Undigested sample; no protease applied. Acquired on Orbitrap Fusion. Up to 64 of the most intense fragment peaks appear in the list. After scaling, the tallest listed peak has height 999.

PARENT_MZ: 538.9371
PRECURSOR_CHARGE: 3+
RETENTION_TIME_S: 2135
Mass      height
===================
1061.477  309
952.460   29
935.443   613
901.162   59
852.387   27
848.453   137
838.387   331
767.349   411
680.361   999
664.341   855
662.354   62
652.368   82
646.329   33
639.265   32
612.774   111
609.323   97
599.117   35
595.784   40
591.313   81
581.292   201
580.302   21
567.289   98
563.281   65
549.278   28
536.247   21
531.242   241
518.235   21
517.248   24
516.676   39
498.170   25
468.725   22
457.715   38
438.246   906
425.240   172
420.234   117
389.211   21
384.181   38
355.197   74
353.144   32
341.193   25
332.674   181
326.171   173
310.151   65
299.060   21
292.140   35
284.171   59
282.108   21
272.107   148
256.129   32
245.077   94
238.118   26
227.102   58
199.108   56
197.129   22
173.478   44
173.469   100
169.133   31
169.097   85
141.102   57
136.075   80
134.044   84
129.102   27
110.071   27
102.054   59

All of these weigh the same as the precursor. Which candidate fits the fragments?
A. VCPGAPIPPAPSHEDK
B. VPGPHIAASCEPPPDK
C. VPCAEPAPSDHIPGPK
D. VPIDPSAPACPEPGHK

Choose D, VPIDPSAPACPEPGHK.

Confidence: 98%
Peak annotations: 102.054 imm. E, 110.071 imm. H, 129.102 y1-H2O, 141.102 int. AP-CO, 169.097 int. AP, 169.133 a2, 197.129 b2, 199.108 int. PE-CO, 227.102 int. PE, 238.118 int. PSA-H2O, 256.129 int. PSA, 272.107 int. PAC, 284.171 y2, 292.140 int. PGH, 326.171 int. PID, 332.674 y6²⁺, 341.193 y3, 384.181 y7²⁺, 420.234 y4-H2O, 425.240 b4, 438.246 y4, 518.235 int. PEPGH, 549.278 y5-H2O, 567.289 y5, 581.292 int. PIDPSA, 591.313 b6-H2O, 595.784 y12²⁺, 609.323 b6, 646.329 y6-H2O, 652.368 a7, 662.354 b7-H2O, 664.341 y6, 680.361 b7, 767.349 y7, 838.387 y8, 848.453 b9, 935.443 y9